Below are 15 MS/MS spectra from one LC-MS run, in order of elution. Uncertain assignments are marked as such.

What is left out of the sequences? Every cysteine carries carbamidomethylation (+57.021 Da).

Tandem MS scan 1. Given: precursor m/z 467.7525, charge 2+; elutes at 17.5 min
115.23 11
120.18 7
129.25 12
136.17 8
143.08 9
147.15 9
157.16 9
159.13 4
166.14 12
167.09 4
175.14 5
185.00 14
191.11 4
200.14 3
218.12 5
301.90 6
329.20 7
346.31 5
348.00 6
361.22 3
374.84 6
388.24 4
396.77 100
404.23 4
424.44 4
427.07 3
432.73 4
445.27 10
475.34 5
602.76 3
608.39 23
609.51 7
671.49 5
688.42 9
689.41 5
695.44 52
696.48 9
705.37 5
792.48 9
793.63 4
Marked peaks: 115.23 a2, 136.17 Y immonium, 143.08 b2, 147.15 y1, 200.14 y2-18, 218.12 y2, 329.20 y3-17, 346.31 y3, 396.77 y7^2, 445.27 y4, 608.39 y5, 609.51 y5 13C, 695.44 y6, 696.48 y6 13C, 792.48 y7, 793.63 y7 13C
Likeliest peptide: AAPSYVQAK
P(correct): 0.99

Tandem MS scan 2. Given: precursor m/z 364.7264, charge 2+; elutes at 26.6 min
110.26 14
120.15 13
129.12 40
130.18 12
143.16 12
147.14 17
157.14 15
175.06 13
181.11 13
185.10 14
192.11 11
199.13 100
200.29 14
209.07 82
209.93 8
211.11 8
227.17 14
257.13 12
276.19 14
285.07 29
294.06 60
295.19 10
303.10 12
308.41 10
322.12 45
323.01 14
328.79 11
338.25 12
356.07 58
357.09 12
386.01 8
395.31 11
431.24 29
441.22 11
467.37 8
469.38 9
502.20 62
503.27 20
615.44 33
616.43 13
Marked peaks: -
Likeliest peptide: unassigned

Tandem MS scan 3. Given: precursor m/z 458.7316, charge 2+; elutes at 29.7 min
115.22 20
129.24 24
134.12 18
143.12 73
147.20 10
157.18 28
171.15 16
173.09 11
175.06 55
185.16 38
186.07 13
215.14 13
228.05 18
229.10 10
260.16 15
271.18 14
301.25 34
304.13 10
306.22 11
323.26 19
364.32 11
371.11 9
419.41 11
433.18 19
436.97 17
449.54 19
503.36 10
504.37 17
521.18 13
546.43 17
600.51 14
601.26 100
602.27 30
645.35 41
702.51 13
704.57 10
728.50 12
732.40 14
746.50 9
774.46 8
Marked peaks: 157.18 a2, 175.06 y1, 185.16 b2, 301.25 y5^2, 304.13 y2, 433.18 y3, 504.37 y4, 601.26 y5, 602.27 y5 13C, 732.40 y6
Likeliest peptide: LAMPAEER
P(correct): 0.95

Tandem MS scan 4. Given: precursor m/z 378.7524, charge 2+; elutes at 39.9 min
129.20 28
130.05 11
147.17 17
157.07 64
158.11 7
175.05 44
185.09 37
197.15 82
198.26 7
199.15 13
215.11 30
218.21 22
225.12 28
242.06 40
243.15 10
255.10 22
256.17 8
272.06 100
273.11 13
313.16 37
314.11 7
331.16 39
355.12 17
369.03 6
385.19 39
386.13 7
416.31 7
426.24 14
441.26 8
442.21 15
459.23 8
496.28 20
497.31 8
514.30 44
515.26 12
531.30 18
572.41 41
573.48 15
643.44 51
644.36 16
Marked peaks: 129.20 y1-18, 147.17 y1, 157.07 a2, 185.09 b2, 218.21 y2, 313.16 y3-18, 331.16 y3, 426.24 b4, 441.26 y4-18, 459.23 y4, 572.41 y5, 573.48 y5 13C, 643.44 y6, 644.36 y6 13C
Likeliest peptide: IALQLAK
P(correct): 0.95

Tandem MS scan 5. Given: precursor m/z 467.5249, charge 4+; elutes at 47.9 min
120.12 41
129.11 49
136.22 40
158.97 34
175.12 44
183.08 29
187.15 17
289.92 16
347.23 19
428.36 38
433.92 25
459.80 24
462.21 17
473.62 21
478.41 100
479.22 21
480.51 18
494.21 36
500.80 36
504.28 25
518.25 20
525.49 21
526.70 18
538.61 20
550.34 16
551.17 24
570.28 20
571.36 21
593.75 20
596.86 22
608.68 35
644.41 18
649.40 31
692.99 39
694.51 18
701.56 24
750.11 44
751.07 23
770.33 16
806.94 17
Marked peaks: 158.97 b2, 175.12 y1, 478.41 y8^2, 570.28 b6, 644.41 y5, 649.40 y11^2, 692.99 y12^2, 750.11 y13^2, 806.94 y14^2
Likeliest peptide: ASPLNSDVKPITISIRR
P(correct): 0.95

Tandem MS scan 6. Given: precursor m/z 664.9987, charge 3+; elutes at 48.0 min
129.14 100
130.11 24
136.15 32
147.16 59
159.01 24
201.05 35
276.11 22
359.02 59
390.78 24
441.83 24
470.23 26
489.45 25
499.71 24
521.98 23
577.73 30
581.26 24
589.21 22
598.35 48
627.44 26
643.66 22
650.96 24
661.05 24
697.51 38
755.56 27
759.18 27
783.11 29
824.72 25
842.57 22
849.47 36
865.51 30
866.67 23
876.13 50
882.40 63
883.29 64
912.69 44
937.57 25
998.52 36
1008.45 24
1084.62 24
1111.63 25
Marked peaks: -
Likeliest peptide: unidentified

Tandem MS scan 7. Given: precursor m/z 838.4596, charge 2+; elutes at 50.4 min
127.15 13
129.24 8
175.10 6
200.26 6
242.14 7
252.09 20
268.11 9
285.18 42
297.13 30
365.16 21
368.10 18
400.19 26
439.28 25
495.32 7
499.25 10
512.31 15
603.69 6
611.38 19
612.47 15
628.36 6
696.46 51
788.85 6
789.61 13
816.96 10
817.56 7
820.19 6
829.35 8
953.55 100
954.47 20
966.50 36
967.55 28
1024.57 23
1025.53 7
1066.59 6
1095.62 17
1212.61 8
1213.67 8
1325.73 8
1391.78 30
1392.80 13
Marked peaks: -
Likeliest peptide: not identified

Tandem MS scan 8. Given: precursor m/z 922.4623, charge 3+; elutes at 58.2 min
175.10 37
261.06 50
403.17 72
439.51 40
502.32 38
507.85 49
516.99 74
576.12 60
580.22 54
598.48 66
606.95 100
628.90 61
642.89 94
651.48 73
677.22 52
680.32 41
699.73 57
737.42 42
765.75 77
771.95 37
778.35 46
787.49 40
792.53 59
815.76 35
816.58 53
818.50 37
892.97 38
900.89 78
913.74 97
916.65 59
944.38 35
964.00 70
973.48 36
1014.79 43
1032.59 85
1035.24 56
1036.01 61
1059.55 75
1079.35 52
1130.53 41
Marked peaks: -
Likeliest peptide: unassigned

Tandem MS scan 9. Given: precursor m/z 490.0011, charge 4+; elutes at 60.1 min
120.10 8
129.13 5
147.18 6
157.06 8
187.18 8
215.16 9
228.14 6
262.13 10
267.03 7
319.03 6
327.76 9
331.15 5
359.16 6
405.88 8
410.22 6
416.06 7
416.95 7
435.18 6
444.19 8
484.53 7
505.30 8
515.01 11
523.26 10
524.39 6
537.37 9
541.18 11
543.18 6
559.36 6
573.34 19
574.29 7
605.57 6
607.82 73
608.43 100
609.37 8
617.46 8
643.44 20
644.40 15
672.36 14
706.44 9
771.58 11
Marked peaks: -
Likeliest peptide: no confident match

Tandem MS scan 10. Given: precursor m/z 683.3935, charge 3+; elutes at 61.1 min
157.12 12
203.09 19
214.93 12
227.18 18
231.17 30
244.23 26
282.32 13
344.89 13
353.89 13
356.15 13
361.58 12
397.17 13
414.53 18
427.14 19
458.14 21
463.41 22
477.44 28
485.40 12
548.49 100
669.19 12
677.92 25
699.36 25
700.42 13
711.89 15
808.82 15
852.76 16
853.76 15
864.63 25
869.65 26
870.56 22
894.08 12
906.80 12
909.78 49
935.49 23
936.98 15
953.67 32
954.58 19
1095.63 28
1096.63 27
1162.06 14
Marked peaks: -
Likeliest peptide: no confident match

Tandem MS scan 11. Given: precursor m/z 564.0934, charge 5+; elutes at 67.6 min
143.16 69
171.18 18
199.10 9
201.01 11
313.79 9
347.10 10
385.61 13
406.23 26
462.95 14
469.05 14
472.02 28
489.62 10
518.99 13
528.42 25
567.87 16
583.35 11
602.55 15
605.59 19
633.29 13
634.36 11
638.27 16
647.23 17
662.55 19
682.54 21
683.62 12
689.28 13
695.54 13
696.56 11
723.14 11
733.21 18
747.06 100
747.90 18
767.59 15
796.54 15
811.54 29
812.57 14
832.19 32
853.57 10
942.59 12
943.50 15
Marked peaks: 143.16 a2, 171.18 b2, 406.23 y8^2, 469.05 y5, 472.02 y9^2, 528.42 y10^2, 723.14 b14-18^2, 767.59 b15^2, 811.54 y8, 812.57 y8 13C, 832.19 b16^2, 942.59 y9
Likeliest peptide: GIPTDIHREEGVSAAEVIMTQLHAGGK
P(correct): 0.90

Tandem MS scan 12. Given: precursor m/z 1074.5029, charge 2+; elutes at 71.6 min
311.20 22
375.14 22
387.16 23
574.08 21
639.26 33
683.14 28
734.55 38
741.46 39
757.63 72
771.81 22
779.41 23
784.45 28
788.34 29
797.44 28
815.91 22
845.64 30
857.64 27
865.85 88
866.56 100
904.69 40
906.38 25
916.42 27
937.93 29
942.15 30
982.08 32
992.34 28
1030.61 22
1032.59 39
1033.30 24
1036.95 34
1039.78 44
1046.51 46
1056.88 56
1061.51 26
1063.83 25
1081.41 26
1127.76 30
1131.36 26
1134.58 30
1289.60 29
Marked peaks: 387.16 b4, 866.56 b9-17, 1134.58 y10
Likeliest peptide: MPGTAALQIMADDETGELER
P(correct): 0.35
Could also be: something unlisted [0.65]

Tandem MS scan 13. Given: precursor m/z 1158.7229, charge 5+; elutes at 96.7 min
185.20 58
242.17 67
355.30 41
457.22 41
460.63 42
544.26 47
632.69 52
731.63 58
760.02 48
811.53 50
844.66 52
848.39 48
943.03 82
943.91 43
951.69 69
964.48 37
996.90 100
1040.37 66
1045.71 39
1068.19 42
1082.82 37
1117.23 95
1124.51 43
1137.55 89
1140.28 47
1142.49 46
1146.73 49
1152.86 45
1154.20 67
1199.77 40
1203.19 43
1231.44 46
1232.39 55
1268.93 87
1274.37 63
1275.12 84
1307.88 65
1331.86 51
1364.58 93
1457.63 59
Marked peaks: -
Likeliest peptide: no peptide assigned

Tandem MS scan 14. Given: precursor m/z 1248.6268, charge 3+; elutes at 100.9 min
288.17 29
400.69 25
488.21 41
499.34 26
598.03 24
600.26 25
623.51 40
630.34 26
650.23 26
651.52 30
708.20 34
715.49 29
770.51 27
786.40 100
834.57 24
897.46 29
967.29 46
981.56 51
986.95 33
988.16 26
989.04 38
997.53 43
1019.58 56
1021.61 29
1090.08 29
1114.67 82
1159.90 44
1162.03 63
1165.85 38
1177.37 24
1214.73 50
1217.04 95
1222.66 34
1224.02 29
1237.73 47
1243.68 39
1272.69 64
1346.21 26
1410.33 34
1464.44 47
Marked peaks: -
Likeliest peptide: unidentified

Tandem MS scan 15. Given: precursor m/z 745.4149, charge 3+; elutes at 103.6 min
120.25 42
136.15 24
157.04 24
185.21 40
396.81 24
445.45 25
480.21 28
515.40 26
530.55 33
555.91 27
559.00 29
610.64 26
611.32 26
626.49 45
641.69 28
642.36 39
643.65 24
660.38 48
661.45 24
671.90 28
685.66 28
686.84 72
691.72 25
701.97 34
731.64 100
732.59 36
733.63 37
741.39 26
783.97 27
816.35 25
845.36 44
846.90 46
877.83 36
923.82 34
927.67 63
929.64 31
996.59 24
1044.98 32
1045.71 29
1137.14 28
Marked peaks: -
Likeliest peptide: none found

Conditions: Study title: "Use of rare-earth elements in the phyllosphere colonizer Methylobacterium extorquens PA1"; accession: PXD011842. Sample species: Methylorubrum extorquens PA1. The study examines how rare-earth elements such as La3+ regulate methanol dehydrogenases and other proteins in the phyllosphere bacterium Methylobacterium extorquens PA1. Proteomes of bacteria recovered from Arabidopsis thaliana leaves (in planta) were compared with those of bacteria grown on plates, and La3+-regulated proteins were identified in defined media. Protein digestion was performed with trypsin. Instrument and fragmentation method: Orbitrap Fusion, HCD. Fragment masses are of low resolution, good to about 0.5 m/z.